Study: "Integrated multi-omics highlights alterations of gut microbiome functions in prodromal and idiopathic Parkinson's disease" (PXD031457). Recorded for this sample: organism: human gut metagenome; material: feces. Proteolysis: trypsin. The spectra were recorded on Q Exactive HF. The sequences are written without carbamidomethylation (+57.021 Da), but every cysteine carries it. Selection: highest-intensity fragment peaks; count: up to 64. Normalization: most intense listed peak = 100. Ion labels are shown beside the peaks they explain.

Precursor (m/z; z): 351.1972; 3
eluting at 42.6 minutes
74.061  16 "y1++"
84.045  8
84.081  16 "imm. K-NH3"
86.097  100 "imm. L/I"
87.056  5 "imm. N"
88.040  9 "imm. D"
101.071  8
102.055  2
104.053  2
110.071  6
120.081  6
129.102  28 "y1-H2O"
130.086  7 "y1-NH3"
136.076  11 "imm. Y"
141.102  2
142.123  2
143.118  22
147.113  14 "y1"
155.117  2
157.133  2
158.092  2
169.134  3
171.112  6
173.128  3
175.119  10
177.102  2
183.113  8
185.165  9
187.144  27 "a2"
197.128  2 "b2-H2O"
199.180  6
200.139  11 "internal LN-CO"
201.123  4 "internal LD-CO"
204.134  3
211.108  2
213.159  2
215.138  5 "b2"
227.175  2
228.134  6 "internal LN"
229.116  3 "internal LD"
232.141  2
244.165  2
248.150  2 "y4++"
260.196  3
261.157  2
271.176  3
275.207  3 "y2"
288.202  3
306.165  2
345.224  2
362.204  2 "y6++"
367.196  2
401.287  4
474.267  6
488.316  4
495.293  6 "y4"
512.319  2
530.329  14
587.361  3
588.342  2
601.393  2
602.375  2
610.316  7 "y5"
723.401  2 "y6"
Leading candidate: TLNLDGYKK [0.99]
Elemental formula: C47H78N12O15 | Calculated mass: 1050.5710 Da | Backbone bonds with an ion: 6 of 8 | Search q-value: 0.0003